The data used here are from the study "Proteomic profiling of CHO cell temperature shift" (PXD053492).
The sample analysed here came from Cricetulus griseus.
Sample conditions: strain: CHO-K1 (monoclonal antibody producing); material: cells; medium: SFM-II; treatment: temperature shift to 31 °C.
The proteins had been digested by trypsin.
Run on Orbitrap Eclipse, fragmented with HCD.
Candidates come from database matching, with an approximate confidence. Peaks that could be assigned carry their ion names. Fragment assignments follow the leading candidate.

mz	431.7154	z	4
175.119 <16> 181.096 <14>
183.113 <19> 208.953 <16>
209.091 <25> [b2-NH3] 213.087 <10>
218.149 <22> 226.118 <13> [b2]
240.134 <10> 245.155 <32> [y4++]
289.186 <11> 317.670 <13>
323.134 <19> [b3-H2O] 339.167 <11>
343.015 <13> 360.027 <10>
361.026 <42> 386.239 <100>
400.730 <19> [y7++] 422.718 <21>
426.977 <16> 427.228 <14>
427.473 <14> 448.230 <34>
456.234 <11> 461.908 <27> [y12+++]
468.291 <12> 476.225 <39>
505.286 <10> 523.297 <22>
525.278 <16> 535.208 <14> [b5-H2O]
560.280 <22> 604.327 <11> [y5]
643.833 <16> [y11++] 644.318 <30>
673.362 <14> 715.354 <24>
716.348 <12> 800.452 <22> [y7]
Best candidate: QPDPDENKPVDDKVK, probable
Mods: none
Formula: C73H118N20O28
Calculated monoisotopic mass: 1722.8424 Da
Precursor error: -5.8 ppm
Intensity explained: 24%
Bond coverage: 6 of 14
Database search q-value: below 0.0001